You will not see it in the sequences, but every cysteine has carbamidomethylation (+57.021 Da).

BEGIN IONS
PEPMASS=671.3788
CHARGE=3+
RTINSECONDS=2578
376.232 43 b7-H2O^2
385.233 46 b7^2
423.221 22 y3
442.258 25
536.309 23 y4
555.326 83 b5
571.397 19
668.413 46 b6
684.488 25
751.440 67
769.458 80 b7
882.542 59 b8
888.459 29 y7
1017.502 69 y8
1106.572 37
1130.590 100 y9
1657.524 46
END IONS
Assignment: RN(deam)GLLITLLETNHLFEK (95%)
Modifications: deamidation on N2
Chemical formula: C91H150N24O27
Calculated monoisotopic mass: 2011.1102 Da
Precursor mass error: +2.2 ppm
Intensity explained: 73%
Bonds covered: 8 of 16
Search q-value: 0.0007
Precursor neutral mass: 2011.115 Da
Residues whose order the peaks leave open: R1-L5, T11-H13, F15-K17

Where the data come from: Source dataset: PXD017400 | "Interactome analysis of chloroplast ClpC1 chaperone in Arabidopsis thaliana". Species: Arabidopsis thaliana. Experimental condition: material: rosette leaf, StrepTactin affinity eluate. Digestion protease: trypsin. Instrument = Q Exactive.